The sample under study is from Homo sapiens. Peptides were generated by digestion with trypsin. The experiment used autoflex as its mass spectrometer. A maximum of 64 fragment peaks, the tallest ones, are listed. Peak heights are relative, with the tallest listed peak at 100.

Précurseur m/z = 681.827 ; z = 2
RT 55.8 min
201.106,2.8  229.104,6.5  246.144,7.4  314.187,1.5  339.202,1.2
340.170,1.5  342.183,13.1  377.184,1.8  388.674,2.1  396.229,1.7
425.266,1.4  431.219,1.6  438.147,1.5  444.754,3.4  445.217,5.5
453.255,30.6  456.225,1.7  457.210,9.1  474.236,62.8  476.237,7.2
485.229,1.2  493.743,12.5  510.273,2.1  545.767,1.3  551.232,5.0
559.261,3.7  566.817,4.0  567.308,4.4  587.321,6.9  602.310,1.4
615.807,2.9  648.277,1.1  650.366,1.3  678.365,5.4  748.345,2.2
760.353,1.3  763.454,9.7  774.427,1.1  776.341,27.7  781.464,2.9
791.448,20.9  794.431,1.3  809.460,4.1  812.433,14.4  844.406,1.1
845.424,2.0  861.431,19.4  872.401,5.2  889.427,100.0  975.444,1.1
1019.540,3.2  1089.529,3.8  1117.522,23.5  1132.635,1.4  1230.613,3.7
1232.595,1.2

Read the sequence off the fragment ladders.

The neutral mass calculated from the precursor m/z 681.827 and charge 2+ is 1361.639 Da.

From the C-terminus, the y series, with water plus one proton (19.018) as its origin:
y2 246.144: +227.126 = tentatively A + R, or L/I + N, or Q + V, order unknown
y3 377.184: +131.040 = M
y4 474.236: +97.052 = P
y5 587.321: +113.085 = L/I
y7 812.433: +225.112 = tentatively P + Q, order unknown
End of the y ladder to MH+: 550.21 = a gap (residues unknown)

b ladder as read from the N-terminus, with a proton (1.007) as the base:
b? 438.147: +437.140 = a gap (residues unknown)
b? 551.232: +113.085 = L/I
b? 648.277: +97.045 = P
b? 776.341: +128.064 = Q
b? 889.427: +113.086 = L/I
b? 1117.522: +228.095 = tentatively D + L/I, or E + V, or M + P, or N + N, order unknown
b? 1230.613: +113.091 = L/I
MH+ - H2O - last b ion: 114.02 = N

What the steps support is [gap 437.140]LPQLPMLN; they leave the rest open. Any L could be I.

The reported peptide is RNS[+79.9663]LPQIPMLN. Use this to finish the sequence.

437.140 Da is RNS[+79.9663], whose residues add up to 437.142.
Calculated mass 1361.653 Da; observed 1361.639 Da.

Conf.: 99%
Matched peaks: 246.144 y2, 339.202 int(LPQ), 340.170 b3-H3PO4, 342.183 int(IPM), 377.184 y3, 388.674 b6++, 396.229 b7-H3PO4++, 438.147 b3, 444.754 b8-H3PO4++, 445.217 b7++, 453.255 b4-H3PO4, 456.225 y4-H2O, 457.210 y4-NH3, 474.236 y4, 485.229 b8-NH3++, 493.743 b8++, 510.273 b9-H3PO4++, 551.232 b4, 559.261 b9++, 566.817 b10-H3PO4++, 587.321 y5, 615.807 b10++, 648.277 b5, 678.365 b6-H3PO4, 748.345 a6, 776.341 b6, 791.448 b7-H3PO4, 812.433 y7, 861.431 a7, 872.401 b7-NH3, 889.427 b7, 1019.540 b9-H3PO4, 1089.529 a9, 1117.522 b9, 1132.635 b10-H3PO4, 1230.613 b10